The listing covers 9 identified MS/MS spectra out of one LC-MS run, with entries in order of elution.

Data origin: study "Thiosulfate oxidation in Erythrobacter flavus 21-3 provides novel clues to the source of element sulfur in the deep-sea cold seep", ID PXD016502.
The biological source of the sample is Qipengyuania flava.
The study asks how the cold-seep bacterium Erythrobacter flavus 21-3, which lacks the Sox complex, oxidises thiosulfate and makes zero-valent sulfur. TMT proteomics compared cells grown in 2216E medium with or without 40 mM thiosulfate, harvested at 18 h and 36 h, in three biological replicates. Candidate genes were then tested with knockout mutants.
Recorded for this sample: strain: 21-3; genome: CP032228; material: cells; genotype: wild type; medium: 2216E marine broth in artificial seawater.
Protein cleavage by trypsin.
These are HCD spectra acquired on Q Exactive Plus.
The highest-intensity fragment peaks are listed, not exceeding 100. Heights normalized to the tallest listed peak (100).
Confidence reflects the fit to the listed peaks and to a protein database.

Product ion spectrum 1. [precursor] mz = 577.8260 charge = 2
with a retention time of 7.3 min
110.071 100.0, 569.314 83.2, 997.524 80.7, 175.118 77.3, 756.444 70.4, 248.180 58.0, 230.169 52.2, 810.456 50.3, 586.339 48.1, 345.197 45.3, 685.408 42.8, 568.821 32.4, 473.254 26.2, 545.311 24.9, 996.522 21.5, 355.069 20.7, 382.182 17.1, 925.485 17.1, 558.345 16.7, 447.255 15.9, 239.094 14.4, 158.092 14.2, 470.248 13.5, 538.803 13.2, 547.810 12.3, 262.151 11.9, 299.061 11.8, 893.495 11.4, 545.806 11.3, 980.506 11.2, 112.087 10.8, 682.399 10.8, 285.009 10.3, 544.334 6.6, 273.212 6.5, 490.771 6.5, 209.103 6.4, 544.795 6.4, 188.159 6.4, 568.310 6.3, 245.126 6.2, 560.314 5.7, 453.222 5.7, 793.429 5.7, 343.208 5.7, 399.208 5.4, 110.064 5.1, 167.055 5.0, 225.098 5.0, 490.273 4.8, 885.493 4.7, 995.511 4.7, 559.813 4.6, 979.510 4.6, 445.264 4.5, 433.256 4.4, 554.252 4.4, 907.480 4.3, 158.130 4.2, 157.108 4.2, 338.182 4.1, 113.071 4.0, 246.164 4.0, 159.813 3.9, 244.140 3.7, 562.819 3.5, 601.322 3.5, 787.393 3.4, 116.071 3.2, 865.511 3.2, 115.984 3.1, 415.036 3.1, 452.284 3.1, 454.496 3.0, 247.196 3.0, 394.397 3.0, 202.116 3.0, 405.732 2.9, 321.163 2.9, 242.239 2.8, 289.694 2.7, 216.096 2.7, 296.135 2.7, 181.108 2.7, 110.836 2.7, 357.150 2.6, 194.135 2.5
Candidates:
1) [TMT6plex]-DQIVAHSR: almost certain
Calculated monoisotopic mass: 1153.6407 Da
Matched intensity: 63%
Residues whose order the peaks leave open: none
Annotation: [(175.118, "y1"), (262.151, "y2"), (399.208, "y3"), (470.248, "y4"), (569.314, "y5"), (682.399, "y6"), (810.456, "y7"), (405.732, "y7^2"), (345.197, "b1"), (473.254, "b2"), (586.339, "b3"), (685.408, "b4"), (756.444, "b5"), (893.495, "b6"), (447.255, "b6^2"), (490.771, "b7^2"), (157.108, "y1-18"), (158.092, "y1-17"), (244.140, "y2-18"), (245.126, "y2-17"), (382.182, "y3-17"), (453.222, "y4-17"), (793.429, "y7-17"), (445.264, "a2"), (558.345, "a3"), (865.511, "a6"), (568.821, "precursor-18^2"), (181.108, "internal AH-28"), (209.103, "internal AH"), (225.098, "internal HS"), (296.135, "internal AHS"), (110.071, "imm(H)"), (112.087, "imm(R-17)"), (230.169, "whole tag")]

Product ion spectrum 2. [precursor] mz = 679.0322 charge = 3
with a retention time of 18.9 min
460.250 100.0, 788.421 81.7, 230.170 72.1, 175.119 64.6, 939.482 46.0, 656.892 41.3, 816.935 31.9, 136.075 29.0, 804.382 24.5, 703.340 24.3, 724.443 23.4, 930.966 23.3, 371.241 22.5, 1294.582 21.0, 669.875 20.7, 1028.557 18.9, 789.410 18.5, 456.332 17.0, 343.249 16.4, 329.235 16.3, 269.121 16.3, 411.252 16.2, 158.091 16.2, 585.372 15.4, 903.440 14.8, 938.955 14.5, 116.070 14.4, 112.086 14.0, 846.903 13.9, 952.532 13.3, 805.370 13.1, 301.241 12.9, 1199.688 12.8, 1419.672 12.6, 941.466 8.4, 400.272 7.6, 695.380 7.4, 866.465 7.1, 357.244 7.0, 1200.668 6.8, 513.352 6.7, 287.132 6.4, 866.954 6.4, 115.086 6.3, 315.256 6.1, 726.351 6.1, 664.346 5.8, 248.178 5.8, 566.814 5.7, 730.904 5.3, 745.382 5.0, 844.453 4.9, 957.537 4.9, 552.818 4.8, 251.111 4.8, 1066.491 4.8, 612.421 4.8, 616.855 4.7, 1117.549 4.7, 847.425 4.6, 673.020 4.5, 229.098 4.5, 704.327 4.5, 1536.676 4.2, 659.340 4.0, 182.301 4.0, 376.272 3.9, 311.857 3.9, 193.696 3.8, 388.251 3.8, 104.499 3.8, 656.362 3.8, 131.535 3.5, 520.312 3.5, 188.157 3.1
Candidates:
1) [TMT6plex]-IIERPMYVTGADGVER: almost certain
Calculated monoisotopic mass: 2034.0771 Da
Matched intensity: 63%
Residues whose order the peaks leave open: P5-M6
Annotation: [(175.119, "y1"), (460.250, "y4"), (703.340, "y7"), (804.382, "y8"), (903.440, "y9"), (1066.491, "y10"), (1294.582, "y12"), (846.903, "y15^2"), (343.249, "b1"), (456.332, "b2"), (585.372, "b3"), (371.241, "b4^2"), (566.814, "b7^2"), (695.380, "b10^2"), (730.904, "b11^2"), (788.421, "b12^2"), (816.935, "b13^2"), (866.465, "b14^2"), (930.966, "b15^2"), (158.091, "y1-17"), (287.132, "y2-17"), (724.443, "b4-17"), (411.252, "b5-17^2"), (952.532, "b6-17"), (315.256, "a1"), (673.020, "precursor-18^3"), (229.098, "internal PM"), (112.086, "imm(R-17)"), (136.075, "imm(Y)"), (230.170, "whole tag")]

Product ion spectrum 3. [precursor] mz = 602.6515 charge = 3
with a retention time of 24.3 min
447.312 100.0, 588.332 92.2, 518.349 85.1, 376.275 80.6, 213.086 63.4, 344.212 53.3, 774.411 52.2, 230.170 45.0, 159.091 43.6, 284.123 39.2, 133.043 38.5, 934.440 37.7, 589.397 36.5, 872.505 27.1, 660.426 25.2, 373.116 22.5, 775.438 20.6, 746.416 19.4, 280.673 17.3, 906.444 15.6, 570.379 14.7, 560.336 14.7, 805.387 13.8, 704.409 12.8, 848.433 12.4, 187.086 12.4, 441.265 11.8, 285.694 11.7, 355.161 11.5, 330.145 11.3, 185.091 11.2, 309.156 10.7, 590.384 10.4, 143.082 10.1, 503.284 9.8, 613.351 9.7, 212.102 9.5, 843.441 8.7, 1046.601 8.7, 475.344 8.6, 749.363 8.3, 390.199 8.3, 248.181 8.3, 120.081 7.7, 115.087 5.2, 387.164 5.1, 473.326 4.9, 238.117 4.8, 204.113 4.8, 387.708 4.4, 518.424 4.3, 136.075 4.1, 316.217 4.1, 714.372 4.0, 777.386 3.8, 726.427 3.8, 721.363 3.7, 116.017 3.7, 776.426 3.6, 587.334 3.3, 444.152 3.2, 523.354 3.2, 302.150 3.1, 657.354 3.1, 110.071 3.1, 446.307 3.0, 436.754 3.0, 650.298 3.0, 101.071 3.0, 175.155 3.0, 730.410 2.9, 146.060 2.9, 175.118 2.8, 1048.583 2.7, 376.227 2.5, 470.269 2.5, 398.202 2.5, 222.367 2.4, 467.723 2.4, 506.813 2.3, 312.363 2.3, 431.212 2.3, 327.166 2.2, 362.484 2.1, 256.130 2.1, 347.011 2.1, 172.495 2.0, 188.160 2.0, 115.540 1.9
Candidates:
1) [TMT6plex]-NPFWC[Carbamidomethyl]PDAAAAK[TMT6plex]: almost certain
Calculated monoisotopic mass: 1804.9336 Da
Matched intensity: 70%
Taxon: Qipengyuania flava
Residues whose order the peaks leave open: P6-D7
Annotation: [(376.275, "y1"), (447.312, "y2"), (518.349, "y3"), (660.426, "y5"), (872.505, "y7"), (436.754, "y7^2"), (344.212, "b1"), (441.265, "b2"), (588.332, "b3"), (774.411, "b4"), (934.440, "b5"), (316.217, "a1"), (560.336, "a3"), (746.416, "a4"), (906.444, "a5"), (115.087, "internal AA-28"), (143.082, "internal AA"), (185.091, "internal PD-28"), (213.086, "internal PD"), (284.123, "internal PDA"), (355.161, "internal PDAA"), (373.116, "internal C[Carbamidomethyl]PD"), (444.152, "internal C[Carbamidomethyl]PDA"), (120.081, "imm(F)"), (133.043, "imm(C(cam))"), (159.091, "imm(W)"), (230.170, "whole tag")]

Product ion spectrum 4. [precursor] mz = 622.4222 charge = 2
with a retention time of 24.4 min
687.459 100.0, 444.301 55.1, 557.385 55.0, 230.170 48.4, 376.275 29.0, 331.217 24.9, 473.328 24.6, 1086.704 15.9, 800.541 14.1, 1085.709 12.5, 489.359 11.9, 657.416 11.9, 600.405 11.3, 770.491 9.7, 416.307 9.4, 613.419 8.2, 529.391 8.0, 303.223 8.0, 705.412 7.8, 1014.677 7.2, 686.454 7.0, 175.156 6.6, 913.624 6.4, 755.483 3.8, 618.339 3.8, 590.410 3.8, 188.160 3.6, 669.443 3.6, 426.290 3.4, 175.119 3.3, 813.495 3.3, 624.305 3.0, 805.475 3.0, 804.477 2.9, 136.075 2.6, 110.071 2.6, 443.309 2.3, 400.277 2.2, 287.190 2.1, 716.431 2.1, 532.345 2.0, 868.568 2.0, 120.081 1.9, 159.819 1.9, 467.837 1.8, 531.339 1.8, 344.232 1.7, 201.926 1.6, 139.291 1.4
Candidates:
1) [TMT6plex]-TLLPTLK[TMT6plex]: almost certain
Calculated monoisotopic mass: 1242.8317 Da
Matched intensity: 71%
Residues whose order the peaks leave open: none
Annotation: [(376.275, "y1"), (489.359, "y2"), (590.410, "y3"), (687.459, "y4"), (344.232, "y4^2"), (800.541, "y5"), (913.624, "y6"), (331.217, "b1"), (444.301, "b2"), (557.385, "b3"), (755.483, "b5"), (868.568, "b6"), (669.443, "y4-18"), (426.290, "b2-18"), (303.223, "a1"), (416.307, "a2"), (529.391, "a3"), (613.419, "precursor-18^2"), (230.170, "whole tag")]

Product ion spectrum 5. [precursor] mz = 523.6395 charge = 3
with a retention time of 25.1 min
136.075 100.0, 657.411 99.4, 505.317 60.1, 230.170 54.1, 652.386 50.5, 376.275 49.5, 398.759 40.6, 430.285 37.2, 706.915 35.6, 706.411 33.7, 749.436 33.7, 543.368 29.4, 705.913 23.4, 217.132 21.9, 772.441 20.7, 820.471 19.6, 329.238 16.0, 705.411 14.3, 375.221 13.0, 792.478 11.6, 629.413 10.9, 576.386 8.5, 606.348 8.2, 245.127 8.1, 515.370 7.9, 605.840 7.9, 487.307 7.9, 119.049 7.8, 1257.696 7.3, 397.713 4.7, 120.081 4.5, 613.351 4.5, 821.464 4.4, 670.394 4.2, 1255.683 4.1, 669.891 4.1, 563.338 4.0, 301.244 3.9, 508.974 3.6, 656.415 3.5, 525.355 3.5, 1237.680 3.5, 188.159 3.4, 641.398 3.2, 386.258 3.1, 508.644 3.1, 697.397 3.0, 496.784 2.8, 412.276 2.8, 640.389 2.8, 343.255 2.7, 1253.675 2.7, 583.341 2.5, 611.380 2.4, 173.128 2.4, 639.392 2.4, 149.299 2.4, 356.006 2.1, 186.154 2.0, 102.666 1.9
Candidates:
1) [TMT6plex]-VTINYPFEK[TMT6plex]: almost certain
Calculated monoisotopic mass: 1567.9016 Da
Matched intensity: 69%
Taxon: Qipengyuania flava
Residues whose order the peaks leave open: none
Annotation: [(376.275, "y1"), (505.317, "y2"), (652.386, "y3"), (749.436, "y4"), (375.221, "y4^2"), (329.238, "b1"), (430.285, "b2"), (543.368, "b3"), (657.411, "b4"), (820.471, "b5"), (487.307, "y2-18"), (412.276, "b2-18"), (525.355, "b3-18"), (640.389, "b4-17"), (301.244, "a1"), (515.370, "a3"), (629.413, "a4"), (792.478, "a5"), (217.132, "internal PF-28"), (245.127, "internal PF"), (120.081, "imm(F)"), (136.075, "imm(Y)"), (230.170, "whole tag")]

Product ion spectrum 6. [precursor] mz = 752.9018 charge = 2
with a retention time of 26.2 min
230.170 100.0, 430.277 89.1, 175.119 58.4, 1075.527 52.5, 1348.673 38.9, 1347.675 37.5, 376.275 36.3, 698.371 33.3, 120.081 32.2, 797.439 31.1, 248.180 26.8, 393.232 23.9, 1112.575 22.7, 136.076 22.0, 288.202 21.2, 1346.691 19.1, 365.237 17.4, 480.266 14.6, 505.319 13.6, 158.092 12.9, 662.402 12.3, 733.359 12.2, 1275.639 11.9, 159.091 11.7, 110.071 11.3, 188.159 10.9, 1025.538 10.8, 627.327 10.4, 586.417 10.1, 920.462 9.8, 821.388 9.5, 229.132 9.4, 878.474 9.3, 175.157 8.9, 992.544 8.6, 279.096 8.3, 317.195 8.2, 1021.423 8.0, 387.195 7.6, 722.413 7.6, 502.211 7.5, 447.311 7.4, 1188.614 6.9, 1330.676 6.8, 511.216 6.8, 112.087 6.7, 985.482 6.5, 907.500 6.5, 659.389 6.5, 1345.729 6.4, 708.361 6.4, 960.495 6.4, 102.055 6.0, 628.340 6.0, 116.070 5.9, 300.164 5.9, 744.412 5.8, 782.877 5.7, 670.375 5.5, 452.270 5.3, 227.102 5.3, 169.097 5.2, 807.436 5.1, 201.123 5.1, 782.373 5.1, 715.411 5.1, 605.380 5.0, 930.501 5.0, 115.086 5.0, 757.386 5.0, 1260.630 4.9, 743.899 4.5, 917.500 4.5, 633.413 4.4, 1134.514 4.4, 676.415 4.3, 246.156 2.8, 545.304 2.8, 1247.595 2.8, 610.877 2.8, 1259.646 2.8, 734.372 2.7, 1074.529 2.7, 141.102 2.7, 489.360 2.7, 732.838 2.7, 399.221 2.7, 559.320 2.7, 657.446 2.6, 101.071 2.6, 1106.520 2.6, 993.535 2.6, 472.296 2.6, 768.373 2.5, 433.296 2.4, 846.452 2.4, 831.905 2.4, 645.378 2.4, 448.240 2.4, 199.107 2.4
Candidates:
1) [TMT6plex]-YSFAVYDIAAR: almost certain
Calculated monoisotopic mass: 1503.7925 Da
Matched intensity: 54%
Taxon: Qipengyuania flava
Residues whose order the peaks leave open: none
Annotation: [(175.119, "y1"), (246.156, "y2"), (317.195, "y3"), (430.277, "y4"), (545.304, "y5"), (708.361, "y6"), (807.436, "y7"), (878.474, "y8"), (1025.538, "y9"), (1112.575, "y10"), (393.232, "b1"), (480.266, "b2"), (627.327, "b3"), (698.371, "b4"), (797.439, "b5"), (960.495, "b6"), (1075.527, "b7"), (1188.614, "b8"), (1259.646, "b9"), (1330.676, "b10"), (158.092, "y1-17"), (229.132, "y2-17"), (300.164, "y3-17"), (365.237, "a1"), (452.270, "a2"), (670.375, "a4"), (743.899, "precursor-18^2"), (279.096, "internal YD"), (112.087, "imm(R-17)"), (120.081, "imm(F)"), (136.076, "imm(Y)"), (230.170, "whole tag")]

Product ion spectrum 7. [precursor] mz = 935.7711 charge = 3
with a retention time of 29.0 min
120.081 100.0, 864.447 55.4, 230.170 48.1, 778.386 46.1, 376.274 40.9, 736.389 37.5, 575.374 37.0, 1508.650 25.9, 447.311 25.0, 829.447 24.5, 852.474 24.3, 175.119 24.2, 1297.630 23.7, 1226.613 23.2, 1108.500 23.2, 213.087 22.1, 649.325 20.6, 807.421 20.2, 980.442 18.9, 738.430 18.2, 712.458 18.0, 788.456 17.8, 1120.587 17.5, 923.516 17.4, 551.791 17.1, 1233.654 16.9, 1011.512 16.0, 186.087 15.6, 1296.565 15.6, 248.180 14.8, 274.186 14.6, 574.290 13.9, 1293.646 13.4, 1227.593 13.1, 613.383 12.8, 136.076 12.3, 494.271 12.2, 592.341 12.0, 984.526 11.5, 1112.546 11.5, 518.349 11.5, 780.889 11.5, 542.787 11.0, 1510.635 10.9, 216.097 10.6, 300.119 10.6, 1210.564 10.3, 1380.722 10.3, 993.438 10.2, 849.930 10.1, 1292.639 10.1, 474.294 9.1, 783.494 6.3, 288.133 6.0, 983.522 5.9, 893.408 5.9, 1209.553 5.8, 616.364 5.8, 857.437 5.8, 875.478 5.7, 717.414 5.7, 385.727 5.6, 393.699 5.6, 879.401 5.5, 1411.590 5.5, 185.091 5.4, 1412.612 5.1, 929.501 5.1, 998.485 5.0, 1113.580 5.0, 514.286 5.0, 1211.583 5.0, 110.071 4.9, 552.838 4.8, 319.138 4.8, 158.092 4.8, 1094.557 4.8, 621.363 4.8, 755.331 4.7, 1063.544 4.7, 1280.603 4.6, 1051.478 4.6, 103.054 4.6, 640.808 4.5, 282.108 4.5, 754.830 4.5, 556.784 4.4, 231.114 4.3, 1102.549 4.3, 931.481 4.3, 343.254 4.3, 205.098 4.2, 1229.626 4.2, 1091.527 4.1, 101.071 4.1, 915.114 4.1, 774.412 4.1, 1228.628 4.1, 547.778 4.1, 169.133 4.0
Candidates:
1) [TMT6plex]-LMFDAGFTNAPDSTGASDGFGNEVR: almost certain
Calculated monoisotopic mass: 2804.2915 Da
Matched intensity: 51%
Residues whose order the peaks leave open: G19-F20, G21-E23
Annotation: [(175.119, "y1"), (274.186, "y2"), (574.290, "y5"), (778.386, "y7"), (893.408, "y8"), (980.442, "y9"), (1051.478, "y10"), (1108.500, "y11"), (1209.553, "y12"), (1296.565, "y13"), (1411.590, "y14"), (1508.650, "y15"), (754.830, "y15^2"), (343.254, "b1"), (474.294, "b2"), (621.363, "b3"), (736.389, "b4"), (807.421, "b5"), (864.447, "b6"), (1011.512, "b7"), (1112.546, "b8"), (1226.613, "b9"), (1297.630, "b10"), (158.092, "y1-17"), (1094.557, "b8-18"), (1280.603, "b10-17"), (983.522, "a7"), (185.091, "internal PD-28"), (186.087, "internal NA"), (205.098, "internal GF"), (213.087, "internal PD"), (216.097, "internal TN"), (282.108, "internal PDS-18"), (300.119, "internal PDS"), (319.138, "internal FGN"), (120.081, "imm(F)"), (230.170, "whole tag"), (755.331, "y15^2 13C")]

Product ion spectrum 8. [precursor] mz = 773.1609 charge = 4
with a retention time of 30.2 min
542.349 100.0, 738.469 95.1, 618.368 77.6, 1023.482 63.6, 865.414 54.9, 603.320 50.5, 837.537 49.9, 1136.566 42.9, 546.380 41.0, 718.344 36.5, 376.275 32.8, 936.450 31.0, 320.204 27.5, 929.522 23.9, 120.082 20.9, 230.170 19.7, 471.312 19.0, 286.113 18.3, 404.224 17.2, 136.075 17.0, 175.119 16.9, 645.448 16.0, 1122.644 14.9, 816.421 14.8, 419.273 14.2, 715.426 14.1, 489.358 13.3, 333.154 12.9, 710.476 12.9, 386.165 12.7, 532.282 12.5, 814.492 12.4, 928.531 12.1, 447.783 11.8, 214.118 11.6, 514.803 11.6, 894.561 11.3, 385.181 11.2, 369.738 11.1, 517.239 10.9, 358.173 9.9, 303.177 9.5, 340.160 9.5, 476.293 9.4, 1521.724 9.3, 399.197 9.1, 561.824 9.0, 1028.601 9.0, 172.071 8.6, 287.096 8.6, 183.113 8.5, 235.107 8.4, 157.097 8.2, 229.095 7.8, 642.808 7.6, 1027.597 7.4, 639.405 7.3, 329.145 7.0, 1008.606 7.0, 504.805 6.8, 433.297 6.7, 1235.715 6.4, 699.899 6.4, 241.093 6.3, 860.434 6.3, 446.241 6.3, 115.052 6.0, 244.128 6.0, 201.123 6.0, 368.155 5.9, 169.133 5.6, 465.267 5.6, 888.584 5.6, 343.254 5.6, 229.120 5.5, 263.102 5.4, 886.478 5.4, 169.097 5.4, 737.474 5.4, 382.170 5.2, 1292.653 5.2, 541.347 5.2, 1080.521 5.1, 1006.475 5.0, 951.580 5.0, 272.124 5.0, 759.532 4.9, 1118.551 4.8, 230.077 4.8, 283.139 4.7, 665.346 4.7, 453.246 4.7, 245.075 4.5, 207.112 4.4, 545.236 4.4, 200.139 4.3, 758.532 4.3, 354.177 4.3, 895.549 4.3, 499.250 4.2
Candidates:
1) [TMT6plex]-LGAAPVVGGGNLYAVGGDGVLSAFDAQTGAR: almost certain
Calculated monoisotopic mass: 3088.6145 Da
Matched intensity: 59%
Taxon: Qipengyuania flava
Residues whose order the peaks leave open: G2-A3, L12-V15, G16-D18, G19-V20, G29-A30
Annotation: [(175.119, "y1"), (303.177, "y3"), (404.224, "y4"), (532.282, "y5"), (603.320, "y6"), (718.344, "y7"), (865.414, "y8"), (936.450, "y9"), (1023.482, "y10"), (1136.566, "y11"), (1292.653, "y13"), (1521.724, "y16"), (343.254, "b1"), (471.312, "b3"), (542.349, "b4"), (639.405, "b5"), (738.469, "b6"), (837.537, "b7"), (894.561, "b8"), (951.580, "b9"), (1008.606, "b10"), (1122.644, "b11"), (1118.551, "y11-18"), (710.476, "a6"), (157.097, "internal VG"), (169.097, "internal AP"), (172.071, "internal GN"), (183.113, "internal LS-18"), (201.123, "internal LS"), (207.112, "internal YA-28"), (214.118, "internal VGG"), (229.095, "internal GGN"), (230.077, "internal GGD"), (235.107, "internal YA"), (263.102, "internal FD"), (272.124, "internal DGV"), (286.113, "internal GGGN"), (287.096, "internal GGDG"), (329.145, "internal VGGD"), (358.173, "internal AQTG"), (120.082, "imm(F)"), (136.075, "imm(Y)"), (230.170, "whole tag")]

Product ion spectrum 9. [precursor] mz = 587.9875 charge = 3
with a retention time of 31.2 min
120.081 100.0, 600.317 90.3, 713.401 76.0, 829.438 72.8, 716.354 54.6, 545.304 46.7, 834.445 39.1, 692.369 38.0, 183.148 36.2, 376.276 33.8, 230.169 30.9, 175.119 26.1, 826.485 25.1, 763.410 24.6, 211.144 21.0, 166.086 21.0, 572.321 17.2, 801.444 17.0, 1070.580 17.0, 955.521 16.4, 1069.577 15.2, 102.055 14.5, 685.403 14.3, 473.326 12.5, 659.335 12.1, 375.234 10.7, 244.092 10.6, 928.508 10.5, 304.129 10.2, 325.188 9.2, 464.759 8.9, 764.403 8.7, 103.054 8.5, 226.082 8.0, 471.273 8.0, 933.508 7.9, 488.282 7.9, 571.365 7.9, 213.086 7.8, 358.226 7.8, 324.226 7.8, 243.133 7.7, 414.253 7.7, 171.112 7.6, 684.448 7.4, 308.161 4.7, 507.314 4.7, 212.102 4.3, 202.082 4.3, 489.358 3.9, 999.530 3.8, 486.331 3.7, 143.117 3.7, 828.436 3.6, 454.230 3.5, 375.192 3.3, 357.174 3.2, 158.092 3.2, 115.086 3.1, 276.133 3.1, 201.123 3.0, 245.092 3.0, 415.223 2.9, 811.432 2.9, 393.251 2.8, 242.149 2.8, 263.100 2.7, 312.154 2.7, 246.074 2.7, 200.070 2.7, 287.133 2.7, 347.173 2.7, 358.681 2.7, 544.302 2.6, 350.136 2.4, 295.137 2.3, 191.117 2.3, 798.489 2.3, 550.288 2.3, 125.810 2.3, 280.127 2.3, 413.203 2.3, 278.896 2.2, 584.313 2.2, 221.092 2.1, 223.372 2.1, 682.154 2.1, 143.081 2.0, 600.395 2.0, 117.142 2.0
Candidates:
1) [TMT6plex]-QWDGLVAAFGIAER: almost certain
Calculated monoisotopic mass: 1760.9413 Da
Matched intensity: 49%
Residues whose order the peaks leave open: A12-E13
Annotation: [(175.119, "y1"), (375.192, "y3"), (488.282, "y4"), (545.304, "y5"), (692.369, "y6"), (763.410, "y7"), (834.445, "y8"), (933.508, "y9"), (358.226, "b1"), (544.302, "b2"), (659.335, "b3"), (716.354, "b4"), (829.438, "b5"), (928.508, "b6"), (999.530, "b7"), (1070.580, "b8"), (158.092, "y1-17"), (287.133, "y2-17"), (811.432, "b5-18"), (801.444, "a5"), (115.086, "internal AA-28"), (143.081, "internal AA"), (143.117, "internal GL-28"), (171.112, "internal GL"), (242.149, "internal VAA"), (276.133, "internal AFG"), (347.173, "internal AAFG"), (102.055, "imm(E)"), (120.081, "imm(F)"), (230.169, "whole tag")]